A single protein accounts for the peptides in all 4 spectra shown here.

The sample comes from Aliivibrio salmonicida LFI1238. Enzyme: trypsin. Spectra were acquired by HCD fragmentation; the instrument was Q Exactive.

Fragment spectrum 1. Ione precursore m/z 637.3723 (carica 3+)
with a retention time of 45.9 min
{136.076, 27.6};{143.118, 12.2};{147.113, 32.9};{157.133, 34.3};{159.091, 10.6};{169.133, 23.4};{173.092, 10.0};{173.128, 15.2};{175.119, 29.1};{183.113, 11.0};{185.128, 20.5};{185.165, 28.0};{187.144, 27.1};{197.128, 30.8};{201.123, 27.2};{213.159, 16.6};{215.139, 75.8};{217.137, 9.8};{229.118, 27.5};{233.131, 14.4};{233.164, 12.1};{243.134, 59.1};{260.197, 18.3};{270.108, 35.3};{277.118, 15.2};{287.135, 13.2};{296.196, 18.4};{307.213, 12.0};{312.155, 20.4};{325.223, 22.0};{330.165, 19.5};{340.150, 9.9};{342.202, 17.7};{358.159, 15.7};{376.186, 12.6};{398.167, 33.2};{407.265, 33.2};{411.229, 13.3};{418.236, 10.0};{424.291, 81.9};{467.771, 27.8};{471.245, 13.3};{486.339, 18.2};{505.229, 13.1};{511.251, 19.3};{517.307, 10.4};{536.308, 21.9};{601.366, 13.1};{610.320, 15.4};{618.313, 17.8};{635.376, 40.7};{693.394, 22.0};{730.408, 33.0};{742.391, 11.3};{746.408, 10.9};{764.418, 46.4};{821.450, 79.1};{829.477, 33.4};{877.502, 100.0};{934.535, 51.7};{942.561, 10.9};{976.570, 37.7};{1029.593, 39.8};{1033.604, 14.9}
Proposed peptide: KPVVPGDQLVLEVEFIK
Conf.: confident
Annotation: 147.11 (y1+), 169.13 (internal PV-CO), 185.17 (internal LV-CO), 197.13 (internal PV), 201.12 (internal EV-CO), 213.16 (internal LV), 229.12 (internal EV), 260.20 (y2+), 270.11 (internal PGD), 277.12 (internal EF), 296.20 (internal PVV), 307.21 (b3-H2O+), 325.22 (b3+), 340.15 (internal EVE-H2O), 342.20 (internal VLE), 358.16 (internal EVE), 376.19 (internal VEF), 398.17 (internal PGDQ), 407.27 (y3+), 411.23 (b8++), 424.29 (b4+), 467.77 (b9++), 471.25 (internal LEVE), 505.23 (internal EVEF), 511.25 (internal PGDQL), 517.31 (b10++), 536.31 (y4+), 610.32 (internal PGDQLV), 635.38 (y5+), 693.39 (b7+), 746.41 (y6-H2O+), 764.42 (y6+), 821.45 (b8+), 877.50 (y7+), 934.54 (b9+), 976.57 (y8+), 1033.60 (b10+)
Probably mixed in: LESLVEDLVVR, charge 2, m/z 636.37; its peaks: 175.12 (y1+), 243.13 (b2+), 330.17 (b3+), 486.34 (y4+), 601.37 (y5+), 730.41 (y6+), 829.48 (y7+), 942.56 (y8+), 1029.59 (y9+)

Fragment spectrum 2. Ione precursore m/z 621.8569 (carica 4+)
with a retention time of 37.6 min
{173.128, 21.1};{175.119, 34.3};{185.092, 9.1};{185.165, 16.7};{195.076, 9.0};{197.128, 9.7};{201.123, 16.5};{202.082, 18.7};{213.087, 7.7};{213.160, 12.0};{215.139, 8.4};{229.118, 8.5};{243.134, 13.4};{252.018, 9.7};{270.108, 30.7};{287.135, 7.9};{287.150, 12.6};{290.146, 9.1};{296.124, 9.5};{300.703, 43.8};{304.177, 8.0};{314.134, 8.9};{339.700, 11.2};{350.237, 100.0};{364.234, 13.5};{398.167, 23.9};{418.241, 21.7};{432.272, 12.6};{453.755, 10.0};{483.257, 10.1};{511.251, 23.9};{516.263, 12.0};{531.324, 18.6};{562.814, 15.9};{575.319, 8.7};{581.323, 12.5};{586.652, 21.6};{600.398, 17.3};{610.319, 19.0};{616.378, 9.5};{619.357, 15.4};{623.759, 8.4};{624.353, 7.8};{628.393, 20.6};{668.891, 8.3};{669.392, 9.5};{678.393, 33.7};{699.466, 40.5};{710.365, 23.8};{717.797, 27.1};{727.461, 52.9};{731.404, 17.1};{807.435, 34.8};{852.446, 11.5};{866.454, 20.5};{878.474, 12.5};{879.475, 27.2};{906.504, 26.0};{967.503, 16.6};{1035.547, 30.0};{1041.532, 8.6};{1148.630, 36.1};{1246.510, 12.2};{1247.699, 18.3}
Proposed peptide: FRKPVVPGDQLVLEVEFIKDR
Conf.: confident
Annotation: 175.12 (y1+), 185.17 (internal LV-CO), 197.13 (internal PV), 201.12 (internal EV-CO), 213.16 (internal LV), 215.14 (internal LE-CO), 229.12 (internal EV), 243.13 (internal LE), 270.11 (internal PGD), 287.15 (b2-NH3+), 290.15 (y2+), 304.18 (b2+), 339.70 (y5++), 364.23 (b6++), 398.17 (internal PGDQ), 418.24 (y3+), 432.27 (b3+), 453.76 (y7++), 511.25 (internal PGDQL), 531.32 (y4+), 562.81 (b10++), 586.65 (y15+++), 600.40 (a5+), 610.32 (internal PGDQLV), 619.36 (b11++), 624.35 (y10++), 628.39 (b5+), 668.89 (b12++), 669.39 (b12++ isotope), 678.39 (y5+), 699.47 (a6+), 727.46 (b6+), 807.44 (y6+), 879.48 (y15++), 906.50 (y7+), 1035.55 (y8+), 1148.63 (y9+), 1247.70 (y10+)

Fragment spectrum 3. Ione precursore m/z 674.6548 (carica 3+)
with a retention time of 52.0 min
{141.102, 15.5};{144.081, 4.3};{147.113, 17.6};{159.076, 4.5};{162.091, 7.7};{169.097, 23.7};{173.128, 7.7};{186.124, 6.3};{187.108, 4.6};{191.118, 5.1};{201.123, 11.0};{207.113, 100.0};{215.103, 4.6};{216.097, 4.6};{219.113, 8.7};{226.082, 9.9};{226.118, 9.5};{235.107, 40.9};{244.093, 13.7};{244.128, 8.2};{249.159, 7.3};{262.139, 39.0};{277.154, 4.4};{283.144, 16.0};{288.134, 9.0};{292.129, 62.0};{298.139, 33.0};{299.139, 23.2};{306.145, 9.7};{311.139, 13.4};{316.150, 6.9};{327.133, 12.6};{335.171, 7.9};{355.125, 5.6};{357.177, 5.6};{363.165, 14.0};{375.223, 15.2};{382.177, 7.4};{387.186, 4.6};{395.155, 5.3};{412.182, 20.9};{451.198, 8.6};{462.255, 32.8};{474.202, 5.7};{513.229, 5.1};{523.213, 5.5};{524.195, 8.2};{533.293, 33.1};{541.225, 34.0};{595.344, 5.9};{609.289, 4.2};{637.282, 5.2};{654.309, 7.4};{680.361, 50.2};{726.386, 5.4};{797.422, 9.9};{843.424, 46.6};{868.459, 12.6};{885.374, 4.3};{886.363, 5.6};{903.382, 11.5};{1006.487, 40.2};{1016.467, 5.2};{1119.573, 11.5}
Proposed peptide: SFGAPAENELYYFASIDK
Conf.: confident
Annotation: 141.10 (internal AP-CO), 147.11 (y1+), 159.08 (internal AS), 169.10 (internal AP), 173.13 (internal SI-CO), 191.12 (internal FA-CO), 201.12 (internal SI), 207.11 (a2+), 216.10 (internal EN-CO), 219.11 (internal FA), 226.08 (internal EN-H2O), 226.12 (internal GAP), 235.11 (b2+), 244.09 (internal EN), 244.13 (y2-H2O+), 249.16 (internal LY-CO), 262.14 (y2+), 277.15 (internal LY), 283.14 (internal YF-CO), 288.13 (internal FAS-H2O), 292.13 (b3+), 298.14 (internal PAE), 299.14 (internal YY-CO), 306.15 (internal FAS), 311.14 (internal YF), 316.15 (internal SID), 327.13 (internal YY), 335.17 (a4+), 357.18 (internal NEL), 363.17 (b4+), 375.22 (y3+), 382.18 (internal YFA), 387.19 (internal ASID), 412.18 (internal PAEN), 462.26 (y4+), 474.20 (internal YYF), 533.29 (y5+), 541.23 (internal PAENE), 654.31 (internal PAENEL), 680.36 (y6+), 843.42 (y7+), 885.37 (b9-H2O+), 886.36 (b9-NH3+), 903.38 (b9+), 1006.49 (y8+), 1016.47 (b10+), 1119.57 (y9+)

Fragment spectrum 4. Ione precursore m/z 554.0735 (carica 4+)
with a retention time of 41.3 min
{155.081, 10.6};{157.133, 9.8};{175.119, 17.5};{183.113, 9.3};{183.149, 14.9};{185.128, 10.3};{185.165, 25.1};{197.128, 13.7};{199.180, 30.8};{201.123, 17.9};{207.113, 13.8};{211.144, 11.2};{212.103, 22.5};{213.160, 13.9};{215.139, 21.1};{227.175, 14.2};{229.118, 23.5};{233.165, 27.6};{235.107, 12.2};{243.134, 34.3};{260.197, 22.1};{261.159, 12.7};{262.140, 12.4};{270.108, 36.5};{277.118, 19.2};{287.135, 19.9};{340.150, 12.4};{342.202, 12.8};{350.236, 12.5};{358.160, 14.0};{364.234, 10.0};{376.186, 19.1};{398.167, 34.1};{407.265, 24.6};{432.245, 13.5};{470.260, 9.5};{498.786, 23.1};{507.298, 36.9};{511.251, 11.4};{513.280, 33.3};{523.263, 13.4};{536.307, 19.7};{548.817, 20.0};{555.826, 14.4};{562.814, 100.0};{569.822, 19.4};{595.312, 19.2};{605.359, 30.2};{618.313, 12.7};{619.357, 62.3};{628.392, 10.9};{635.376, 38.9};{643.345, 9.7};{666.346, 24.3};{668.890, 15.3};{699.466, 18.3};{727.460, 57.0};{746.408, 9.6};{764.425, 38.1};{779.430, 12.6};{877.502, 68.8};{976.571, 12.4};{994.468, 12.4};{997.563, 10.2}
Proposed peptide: FRKPVVPGDQLVLEVEFIK
Conf.: confident
Annotation: 260.20 (y2+), 270.11 (internal PGD), 340.15 (internal EVE-H2O), 342.20 (internal VLE), 358.16 (internal EVE), 364.23 (b6++), 376.19 (internal VEF), 398.17 (internal PGDQ), 407.27 (y3+), 498.79 (b9++), 511.25 (internal PGDQL), 536.31 (y4+), 562.81 (b10++), 619.36 (b11++), 628.39 (b5+), 635.38 (y5+), 668.89 (b12++), 699.47 (a6+), 727.46 (b6+), 746.41 (y6-H2O+), 764.43 (y6+), 877.50 (y7+), 976.57 (y8+)

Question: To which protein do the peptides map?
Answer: 3-hydroxyacyl-[acyl-carrier-protein] dehydratase FabZ (fabZ, B6EJW9).

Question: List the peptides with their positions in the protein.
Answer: SFGAPAENELYYFASIDK (90-107), FRKPVVPGDQLVLEVEFIK (110-128), FRKPVVPGDQLVLEVEFIKDR (110-130), KPVVPGDQLVLEVEFIK (112-128).

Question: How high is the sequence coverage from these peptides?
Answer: 39/159 residues (25%).